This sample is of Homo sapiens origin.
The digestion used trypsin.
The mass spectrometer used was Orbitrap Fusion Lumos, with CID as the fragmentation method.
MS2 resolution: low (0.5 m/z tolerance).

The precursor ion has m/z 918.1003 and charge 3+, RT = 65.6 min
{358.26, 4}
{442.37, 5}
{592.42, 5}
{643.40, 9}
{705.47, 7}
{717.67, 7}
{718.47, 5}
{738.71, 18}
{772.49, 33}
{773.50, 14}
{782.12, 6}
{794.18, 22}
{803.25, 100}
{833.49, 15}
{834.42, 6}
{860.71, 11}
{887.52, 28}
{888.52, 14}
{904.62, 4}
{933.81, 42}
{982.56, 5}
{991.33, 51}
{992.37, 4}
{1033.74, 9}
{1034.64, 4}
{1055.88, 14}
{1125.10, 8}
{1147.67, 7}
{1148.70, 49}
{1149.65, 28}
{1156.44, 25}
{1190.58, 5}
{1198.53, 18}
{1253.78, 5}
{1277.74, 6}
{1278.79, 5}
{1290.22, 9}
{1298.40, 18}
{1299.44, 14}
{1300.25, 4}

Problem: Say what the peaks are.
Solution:
b1: 358.26
y4: 442.37
b3: 592.42
y6: 643.40
b4: 705.47
b10^2: 717.67
y13^2: 738.71
y7: 772.49
y7 isotope: 773.50
b11^2: 782.12
y14-H2O^2: 794.18
y14^2: 803.25
b5: 833.49
b5 isotope: 834.42
y15^2: 860.71
y8: 887.52
y8 isotope: 888.52
b6: 904.62
b14^2: 933.81
b15^2: 991.33
b7: 1033.74
b7 isotope: 1034.64
b16^2: 1055.88
b8: 1148.70
b8 isotope: 1149.65
b18^2: 1156.44
y11: 1190.58
y21^2: 1198.53
b9: 1277.74
b9 isotope: 1278.79

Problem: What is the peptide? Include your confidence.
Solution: [TMT6plex]-QFSIQAEDERESTDDESNPLGR [99%]